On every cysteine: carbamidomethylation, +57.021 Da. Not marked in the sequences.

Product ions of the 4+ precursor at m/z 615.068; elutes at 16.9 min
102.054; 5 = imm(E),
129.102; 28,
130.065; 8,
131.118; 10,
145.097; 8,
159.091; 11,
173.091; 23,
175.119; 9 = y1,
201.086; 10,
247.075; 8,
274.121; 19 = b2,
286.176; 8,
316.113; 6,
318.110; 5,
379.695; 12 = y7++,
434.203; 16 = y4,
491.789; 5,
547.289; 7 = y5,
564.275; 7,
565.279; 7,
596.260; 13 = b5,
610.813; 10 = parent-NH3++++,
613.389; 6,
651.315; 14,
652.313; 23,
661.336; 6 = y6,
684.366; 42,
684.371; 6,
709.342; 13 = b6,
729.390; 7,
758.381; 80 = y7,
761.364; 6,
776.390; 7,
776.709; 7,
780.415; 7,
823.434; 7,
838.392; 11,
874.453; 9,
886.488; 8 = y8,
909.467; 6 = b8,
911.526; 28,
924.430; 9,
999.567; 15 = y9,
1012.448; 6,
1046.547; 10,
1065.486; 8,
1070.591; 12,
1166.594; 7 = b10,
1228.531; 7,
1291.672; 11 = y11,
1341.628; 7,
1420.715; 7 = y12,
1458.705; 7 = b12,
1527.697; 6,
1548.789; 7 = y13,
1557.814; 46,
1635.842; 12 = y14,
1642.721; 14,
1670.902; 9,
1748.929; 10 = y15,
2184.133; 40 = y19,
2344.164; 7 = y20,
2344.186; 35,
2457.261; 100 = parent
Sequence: ICANHLISKEYELKPNIGSDR
Conf.: 0.99
Formula: C106H173N31O34S
Calculated mass: 2456.2482 Da
Explained intensity: 46%
Cleavages seen: 15 of 20
Probably mixed in: TAIPGHVQQGGLPSPIDR, charge 3, m/z 615.00; its peaks: b2 173.09, b3 286.18, y6 684.37, b11 1046.55, y15 1557.81, y16 1670.90

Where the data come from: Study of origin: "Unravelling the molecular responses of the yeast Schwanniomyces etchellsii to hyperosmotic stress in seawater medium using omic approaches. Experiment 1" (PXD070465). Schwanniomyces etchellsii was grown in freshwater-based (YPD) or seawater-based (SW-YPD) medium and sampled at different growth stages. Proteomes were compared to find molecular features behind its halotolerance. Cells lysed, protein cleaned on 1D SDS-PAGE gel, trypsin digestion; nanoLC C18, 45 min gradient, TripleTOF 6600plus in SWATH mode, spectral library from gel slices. The sample: organism: Schwanniomyces etchellsii; strain: CECT 11406; material: yeast cells. Proteolysis: trypsin. Acquisition was done on TripleTOF 6600+.